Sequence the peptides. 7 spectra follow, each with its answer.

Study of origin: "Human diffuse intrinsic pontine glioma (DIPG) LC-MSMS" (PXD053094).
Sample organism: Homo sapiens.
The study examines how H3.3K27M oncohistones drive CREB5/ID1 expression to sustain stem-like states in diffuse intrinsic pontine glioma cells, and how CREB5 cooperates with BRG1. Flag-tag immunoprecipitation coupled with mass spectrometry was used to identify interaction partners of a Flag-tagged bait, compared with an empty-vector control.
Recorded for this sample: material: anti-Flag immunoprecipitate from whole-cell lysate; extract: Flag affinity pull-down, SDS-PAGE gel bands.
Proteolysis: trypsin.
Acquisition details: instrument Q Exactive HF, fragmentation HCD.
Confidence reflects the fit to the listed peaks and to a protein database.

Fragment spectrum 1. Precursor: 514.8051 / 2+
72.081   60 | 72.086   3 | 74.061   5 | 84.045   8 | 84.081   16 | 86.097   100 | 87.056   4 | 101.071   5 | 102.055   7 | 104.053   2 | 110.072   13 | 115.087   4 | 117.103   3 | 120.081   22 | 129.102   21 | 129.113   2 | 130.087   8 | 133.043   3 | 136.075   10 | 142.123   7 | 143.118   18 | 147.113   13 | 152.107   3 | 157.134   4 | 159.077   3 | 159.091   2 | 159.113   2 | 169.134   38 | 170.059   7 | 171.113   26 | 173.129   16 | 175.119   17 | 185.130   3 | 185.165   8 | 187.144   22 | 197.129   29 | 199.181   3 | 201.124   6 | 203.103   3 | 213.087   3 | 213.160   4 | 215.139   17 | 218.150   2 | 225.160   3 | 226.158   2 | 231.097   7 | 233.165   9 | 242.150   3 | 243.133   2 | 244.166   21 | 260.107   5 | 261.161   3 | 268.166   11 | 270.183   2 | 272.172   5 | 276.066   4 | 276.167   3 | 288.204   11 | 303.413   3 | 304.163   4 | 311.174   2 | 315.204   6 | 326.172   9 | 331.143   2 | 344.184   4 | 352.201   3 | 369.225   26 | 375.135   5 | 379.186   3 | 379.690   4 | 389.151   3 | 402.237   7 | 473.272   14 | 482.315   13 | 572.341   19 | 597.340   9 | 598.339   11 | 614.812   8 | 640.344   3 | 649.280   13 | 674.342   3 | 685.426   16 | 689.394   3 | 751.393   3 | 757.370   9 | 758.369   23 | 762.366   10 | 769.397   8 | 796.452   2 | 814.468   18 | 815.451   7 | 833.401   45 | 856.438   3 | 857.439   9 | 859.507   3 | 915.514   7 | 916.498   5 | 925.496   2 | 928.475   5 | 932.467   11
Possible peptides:
1) LTEIVASAPK: 99%
Protein's organism: Homo sapiens
What each peak is: {"immonium L/I": 86.097, "immonium V": 72.081, "b2-H2O": 197.129, "a2": 187.144, "y1-H2O": 129.102, "y2": 244.166, "y6": 572.341, "y8": 814.468, "b2": 215.139, "immonium K-NH3": 84.081, "y7": 685.426, "y5": 473.272, "y1": 147.113, "b3-H2O": 326.172, "immonium E-H2O": 84.045, "y1-NH3": 130.087, "y9": 915.514, "immonium E": 102.055, "y4": 402.237, "y3": 315.204, "immonium T": 74.061, "b3": 344.184, "y8-H2O": 796.452}

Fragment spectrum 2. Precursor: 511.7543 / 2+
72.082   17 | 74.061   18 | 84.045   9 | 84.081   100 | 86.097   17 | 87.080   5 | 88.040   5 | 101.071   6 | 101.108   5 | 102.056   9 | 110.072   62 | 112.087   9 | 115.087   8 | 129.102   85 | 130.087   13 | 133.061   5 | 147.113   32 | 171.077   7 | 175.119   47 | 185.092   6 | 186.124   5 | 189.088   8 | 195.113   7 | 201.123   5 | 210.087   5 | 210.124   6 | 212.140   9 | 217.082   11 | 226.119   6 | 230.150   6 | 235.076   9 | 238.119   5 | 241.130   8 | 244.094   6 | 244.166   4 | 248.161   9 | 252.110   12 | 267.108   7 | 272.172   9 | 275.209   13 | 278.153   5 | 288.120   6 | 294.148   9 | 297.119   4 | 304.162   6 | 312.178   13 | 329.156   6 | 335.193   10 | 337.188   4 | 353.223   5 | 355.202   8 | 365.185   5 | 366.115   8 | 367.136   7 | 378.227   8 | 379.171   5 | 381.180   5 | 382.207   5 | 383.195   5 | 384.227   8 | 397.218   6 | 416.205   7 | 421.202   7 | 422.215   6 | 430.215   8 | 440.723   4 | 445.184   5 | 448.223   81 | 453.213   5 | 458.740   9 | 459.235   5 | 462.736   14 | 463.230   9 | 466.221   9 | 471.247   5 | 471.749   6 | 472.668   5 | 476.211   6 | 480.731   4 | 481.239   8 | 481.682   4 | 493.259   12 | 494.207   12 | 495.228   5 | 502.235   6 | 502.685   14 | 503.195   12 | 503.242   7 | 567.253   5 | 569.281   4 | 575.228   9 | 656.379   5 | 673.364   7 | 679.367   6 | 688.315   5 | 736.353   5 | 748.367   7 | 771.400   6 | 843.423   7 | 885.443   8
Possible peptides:
1) HNDHALSTK: 99%
Protein's organism: Homo sapiens
What each peak is: {"immonium K-NH3": 84.081, "y1-H2O": 129.102, "immonium H": 110.072, "y1": 147.113, "immonium T": 74.061, "immonium L/I": 86.097, "y1-NH3": 130.087, "b2": 252.110, "y3": 335.193, "b5": 575.228, "y2": 248.161, "y8": 885.443, "b3": 367.136, "precursor-NH3++": 503.242, "b5++": 288.120, "y7": 771.400, "y2-H2O": 230.150, "b6": 688.315, "b7-H2O++": 379.171, "y6": 656.379, "immonium D": 88.040, "immonium K": 101.108}

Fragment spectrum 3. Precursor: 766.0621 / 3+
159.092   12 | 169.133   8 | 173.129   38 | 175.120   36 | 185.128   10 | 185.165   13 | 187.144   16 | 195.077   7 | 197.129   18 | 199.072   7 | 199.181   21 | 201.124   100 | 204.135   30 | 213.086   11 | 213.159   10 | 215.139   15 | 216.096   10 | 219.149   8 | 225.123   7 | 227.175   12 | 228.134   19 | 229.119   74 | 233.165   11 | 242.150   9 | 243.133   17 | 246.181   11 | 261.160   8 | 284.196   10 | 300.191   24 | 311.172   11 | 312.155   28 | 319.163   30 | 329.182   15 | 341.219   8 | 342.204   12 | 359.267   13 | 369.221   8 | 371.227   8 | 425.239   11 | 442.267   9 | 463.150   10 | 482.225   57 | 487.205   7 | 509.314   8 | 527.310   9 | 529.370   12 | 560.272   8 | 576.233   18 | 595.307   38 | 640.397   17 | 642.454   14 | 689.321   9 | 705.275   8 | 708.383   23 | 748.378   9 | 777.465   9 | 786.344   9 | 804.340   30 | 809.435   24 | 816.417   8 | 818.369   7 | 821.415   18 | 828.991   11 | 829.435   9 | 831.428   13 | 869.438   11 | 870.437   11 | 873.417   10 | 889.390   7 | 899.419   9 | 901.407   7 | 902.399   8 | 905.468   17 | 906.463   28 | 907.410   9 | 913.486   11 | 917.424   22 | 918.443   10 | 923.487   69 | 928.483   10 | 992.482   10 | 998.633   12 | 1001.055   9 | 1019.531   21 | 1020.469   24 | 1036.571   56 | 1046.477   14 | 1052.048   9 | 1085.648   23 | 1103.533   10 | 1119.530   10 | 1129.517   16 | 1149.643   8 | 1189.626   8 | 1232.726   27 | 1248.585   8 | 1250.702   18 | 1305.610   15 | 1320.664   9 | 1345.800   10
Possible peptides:
1) VELSMEDIETILNTLIYDGK: 99%
Protein's organism: Homo sapiens
What each peak is: {"a2": 201.124, "b2": 229.119, "y8": 923.487, "y4": 482.225, "y9": 1036.571, "y5": 595.307, "y2": 204.135, "b7": 804.340, "y3": 319.163, "y8-NH3": 906.463, "y7": 809.435, "y6": 708.383, "b8": 917.424, "internal IL-CO": 199.181, "y9-NH3": 1019.531, "internal LN": 228.134, "internal TI-H2O": 197.129, "y11": 1250.702, "internal EL": 243.133, "y8-H2O": 905.468, "b10-H2O": 1129.517, "internal TI-CO": 187.144, "internal TI": 215.139, "internal LNT": 329.182, "b9": 1046.477, "internal IL": 227.175, "b3": 342.204, "internal LNT-H2O": 311.172, "internal SMED": 463.150, "b6": 689.321, "internal TILN": 442.267, "b8-H2O": 899.419, "b7-H2O": 786.344, "internal ILN": 341.219, "b5": 560.272, "y10": 1149.643, "internal EL-H2O": 225.123, "internal EDIE": 487.205}

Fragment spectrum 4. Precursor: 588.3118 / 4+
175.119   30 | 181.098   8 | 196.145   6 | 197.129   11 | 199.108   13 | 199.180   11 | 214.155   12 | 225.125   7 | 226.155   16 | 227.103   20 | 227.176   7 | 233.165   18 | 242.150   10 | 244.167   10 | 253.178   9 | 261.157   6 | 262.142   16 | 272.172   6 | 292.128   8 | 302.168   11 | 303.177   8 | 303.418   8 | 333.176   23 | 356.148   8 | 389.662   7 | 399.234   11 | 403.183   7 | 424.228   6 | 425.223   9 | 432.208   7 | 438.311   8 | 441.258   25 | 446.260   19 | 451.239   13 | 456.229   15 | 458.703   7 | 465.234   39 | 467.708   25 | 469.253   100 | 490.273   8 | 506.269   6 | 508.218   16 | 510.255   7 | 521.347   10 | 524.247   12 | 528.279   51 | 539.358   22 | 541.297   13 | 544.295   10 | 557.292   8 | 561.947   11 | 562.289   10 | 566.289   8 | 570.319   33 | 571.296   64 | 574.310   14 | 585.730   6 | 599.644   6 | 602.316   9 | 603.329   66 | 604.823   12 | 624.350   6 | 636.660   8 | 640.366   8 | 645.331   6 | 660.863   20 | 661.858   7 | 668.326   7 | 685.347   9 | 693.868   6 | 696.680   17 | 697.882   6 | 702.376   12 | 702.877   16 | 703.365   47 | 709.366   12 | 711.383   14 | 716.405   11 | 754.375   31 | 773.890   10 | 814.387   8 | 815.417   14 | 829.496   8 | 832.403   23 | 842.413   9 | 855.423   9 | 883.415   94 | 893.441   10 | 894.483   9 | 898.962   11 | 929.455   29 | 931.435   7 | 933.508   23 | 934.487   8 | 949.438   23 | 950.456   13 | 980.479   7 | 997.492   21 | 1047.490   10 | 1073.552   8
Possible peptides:
1) RLEEPEEPKVLTPEEQLADK: 99%
Protein's organism: Homo sapiens
What each peak is: {"b7": 883.415, "b4": 528.279, "y6": 703.365, "y8++": 465.234, "b6": 754.375, "y8": 929.455, "y7": 832.403, "y3": 333.176, "internal PKVLT": 539.358, "b11++": 660.863, "y4": 446.260, "b12-NH3++": 702.877, "y2": 262.142, "y8-H2O++": 456.229, "y5": 574.310, "b14-H2O++": 815.417, "b12++": 711.383, "b12-H2O++": 702.376, "b3": 399.234, "a7": 855.423, "y6-H2O": 685.347, "y5-NH3": 557.292, "internal PKVL": 438.311, "internal EEP": 356.148, "y7-H2O": 814.387, "internal PEEQLA": 668.326, "b8": 980.479}

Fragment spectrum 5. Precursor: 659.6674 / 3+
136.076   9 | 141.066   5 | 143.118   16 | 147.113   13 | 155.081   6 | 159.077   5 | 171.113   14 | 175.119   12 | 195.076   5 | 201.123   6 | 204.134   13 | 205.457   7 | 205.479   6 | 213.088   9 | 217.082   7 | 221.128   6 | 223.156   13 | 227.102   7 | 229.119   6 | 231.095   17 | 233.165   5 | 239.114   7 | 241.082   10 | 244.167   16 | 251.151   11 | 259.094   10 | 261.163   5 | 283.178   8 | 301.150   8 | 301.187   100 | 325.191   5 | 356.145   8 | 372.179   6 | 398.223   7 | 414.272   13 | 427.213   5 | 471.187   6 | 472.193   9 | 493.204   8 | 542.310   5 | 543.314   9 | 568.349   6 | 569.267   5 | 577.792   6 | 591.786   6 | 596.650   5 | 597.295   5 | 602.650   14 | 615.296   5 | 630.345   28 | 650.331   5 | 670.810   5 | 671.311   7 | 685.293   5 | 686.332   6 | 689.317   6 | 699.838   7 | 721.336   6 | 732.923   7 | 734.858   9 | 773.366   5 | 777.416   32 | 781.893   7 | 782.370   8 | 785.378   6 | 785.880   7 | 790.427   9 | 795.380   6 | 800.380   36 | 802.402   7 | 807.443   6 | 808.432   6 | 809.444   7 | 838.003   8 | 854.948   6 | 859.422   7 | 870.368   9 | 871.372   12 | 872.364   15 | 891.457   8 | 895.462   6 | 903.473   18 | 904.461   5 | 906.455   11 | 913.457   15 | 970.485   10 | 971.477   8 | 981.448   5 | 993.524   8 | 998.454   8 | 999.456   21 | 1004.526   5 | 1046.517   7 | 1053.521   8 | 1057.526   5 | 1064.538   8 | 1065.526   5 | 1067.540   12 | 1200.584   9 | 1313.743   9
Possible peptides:
1) KDLEEAGGLGTEFSELPGK: 99%
Protein's organism: Homo sapiens
What each peak is: {"y3": 301.187, "b8": 800.380, "y7": 777.416, "y6": 630.345, "b9": 913.457, "y2": 204.134, "y1": 147.113, "y4": 414.272, "y8": 906.455, "b10": 970.485, "b12": 1200.584, "y5": 543.314, "b11-H2O": 1053.521, "y3-H2O": 283.178, "b15++": 782.370, "y10": 1064.538, "y10-H2O": 1046.517, "b2-NH3": 227.102, "b6": 686.332, "b12-H2O++": 591.786, "b9-H2O": 895.462, "b7++": 372.179, "b5-H2O": 597.295, "b15-H2O++": 773.366, "b5": 615.296}

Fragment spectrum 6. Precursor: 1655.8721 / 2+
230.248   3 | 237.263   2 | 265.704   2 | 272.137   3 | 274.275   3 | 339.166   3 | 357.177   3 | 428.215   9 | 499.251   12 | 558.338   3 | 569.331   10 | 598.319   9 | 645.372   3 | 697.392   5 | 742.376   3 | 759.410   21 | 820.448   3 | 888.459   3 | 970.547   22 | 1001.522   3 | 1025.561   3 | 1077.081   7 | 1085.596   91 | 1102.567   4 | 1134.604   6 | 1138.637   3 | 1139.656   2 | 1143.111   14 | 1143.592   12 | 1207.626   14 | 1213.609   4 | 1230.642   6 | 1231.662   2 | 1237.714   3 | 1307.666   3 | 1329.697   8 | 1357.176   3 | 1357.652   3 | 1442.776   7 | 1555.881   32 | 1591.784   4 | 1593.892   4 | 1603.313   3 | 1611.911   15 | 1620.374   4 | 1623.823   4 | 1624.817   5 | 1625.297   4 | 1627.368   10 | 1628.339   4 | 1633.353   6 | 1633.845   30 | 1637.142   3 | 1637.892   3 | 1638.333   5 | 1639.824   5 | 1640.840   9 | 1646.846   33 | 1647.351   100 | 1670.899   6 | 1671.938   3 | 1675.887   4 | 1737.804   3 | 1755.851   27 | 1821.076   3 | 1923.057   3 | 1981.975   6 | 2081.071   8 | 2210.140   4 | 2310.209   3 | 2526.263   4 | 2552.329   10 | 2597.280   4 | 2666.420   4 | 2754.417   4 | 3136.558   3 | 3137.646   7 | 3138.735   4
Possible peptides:
1) [Acetyl]-AATAAAVVAEEDTELRDLLVQTLENSGVLNR: 99%
Protein's organism: Homo sapiens
What each peak is: {"precursor-NH3++": 1647.351, "y19++": 1085.596, "precursor-H2O++": 1646.846, "y14": 1555.881, "b17": 1755.851, "y17++": 970.547, "y7": 759.410, "y20++": 1143.111, "y21++": 1207.626, "b6": 499.251, "b24": 2552.329, "b7": 598.319, "b16": 1640.840, "b5": 428.215, "y12": 1329.697, "b20": 2081.071, "y13": 1442.776, "y19-NH3++": 1077.081, "y11": 1230.642, "y20-NH3++": 1134.604, "b19": 1981.975, "y15": 1670.899, "b8": 697.392, "y23-NH3": 2597.280, "y10": 1102.567, "y11-NH3": 1213.609, "y22-NH3": 2526.263, "y8": 888.459, "b4-H2O": 339.166, "b22": 2310.209, "y5": 558.338, "b30": 3136.558, "y7-NH3": 742.376, "b4": 357.177, "y23++": 1307.666, "y6": 645.372, "y17-NH3": 1923.057, "y9": 1001.522, "b17-H2O": 1737.804, "y2-NH3": 272.137}

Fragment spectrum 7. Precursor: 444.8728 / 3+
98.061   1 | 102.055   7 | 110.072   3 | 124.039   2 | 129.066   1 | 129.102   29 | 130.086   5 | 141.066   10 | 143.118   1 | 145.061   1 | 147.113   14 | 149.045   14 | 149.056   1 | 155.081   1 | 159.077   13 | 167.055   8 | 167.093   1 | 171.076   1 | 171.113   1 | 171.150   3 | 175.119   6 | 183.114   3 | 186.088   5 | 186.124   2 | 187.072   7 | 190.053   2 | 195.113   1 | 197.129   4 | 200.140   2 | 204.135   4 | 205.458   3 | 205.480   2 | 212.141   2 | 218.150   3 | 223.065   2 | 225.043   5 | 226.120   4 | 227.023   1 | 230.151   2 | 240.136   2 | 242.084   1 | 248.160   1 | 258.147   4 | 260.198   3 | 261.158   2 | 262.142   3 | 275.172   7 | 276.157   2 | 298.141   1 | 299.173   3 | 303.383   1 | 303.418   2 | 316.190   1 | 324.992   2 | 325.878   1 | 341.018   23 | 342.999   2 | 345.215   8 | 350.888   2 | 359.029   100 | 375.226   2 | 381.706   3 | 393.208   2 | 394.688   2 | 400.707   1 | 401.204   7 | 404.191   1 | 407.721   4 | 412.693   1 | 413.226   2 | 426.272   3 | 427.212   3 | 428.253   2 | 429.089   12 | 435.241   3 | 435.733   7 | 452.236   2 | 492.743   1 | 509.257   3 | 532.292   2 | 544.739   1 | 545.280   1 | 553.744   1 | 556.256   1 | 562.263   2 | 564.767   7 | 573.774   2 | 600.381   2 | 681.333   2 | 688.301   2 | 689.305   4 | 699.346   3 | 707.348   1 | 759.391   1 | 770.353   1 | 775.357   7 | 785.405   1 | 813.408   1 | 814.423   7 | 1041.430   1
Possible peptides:
1) GEENKGNNDVEK: 90%
Protein's organism: Homo sapiens
What each peak is: {"y1-H2O": 129.102, "y1": 147.113, "a2": 159.077, "b2": 187.072, "y7": 775.357, "y10-H2O++": 564.767, "immonium E": 102.055, "y1-NH3": 130.086, "y2-H2O": 258.147, "y9++": 509.257, "y2": 276.157, "y10++": 573.774, "y3": 375.226, "y8++": 452.236}